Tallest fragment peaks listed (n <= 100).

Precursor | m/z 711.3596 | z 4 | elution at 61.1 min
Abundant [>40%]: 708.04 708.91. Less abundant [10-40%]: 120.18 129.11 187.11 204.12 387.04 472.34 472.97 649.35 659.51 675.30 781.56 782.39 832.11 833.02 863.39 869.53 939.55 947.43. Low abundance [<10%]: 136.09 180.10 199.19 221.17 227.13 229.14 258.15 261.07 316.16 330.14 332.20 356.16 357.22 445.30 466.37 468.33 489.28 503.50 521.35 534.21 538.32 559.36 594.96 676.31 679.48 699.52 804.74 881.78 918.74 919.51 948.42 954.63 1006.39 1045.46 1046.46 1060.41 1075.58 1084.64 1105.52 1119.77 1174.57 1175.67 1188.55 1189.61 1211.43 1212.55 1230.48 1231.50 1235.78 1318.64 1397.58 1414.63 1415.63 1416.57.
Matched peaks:
120.18 → imm F
136.09 → imm Y
229.14 → y2-NH3+
261.07 → b2+
356.16 → b3-H2O+
489.28 → b4+
538.32 → y10++
649.35 → y6+
675.30 → b6+
869.53 → y16++
918.74 → y17++
939.55 → b17-H2O++
947.43 → y9+
954.63 → y18++
1006.39 → b9+
1075.58 → y10+
1084.64 → y20++
1105.52 → b10+
Peptide call: IM[Oxidation]LDGEPYAVEASEFVKP[Oxidation]GKGQAFAR
Estimated confidence: 35%

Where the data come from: Protease for the digest: trypsin. How were the spectra acquired? On Orbitrap Fusion, using HCD. Expect fragment mass errors of up to 0.5 m/z.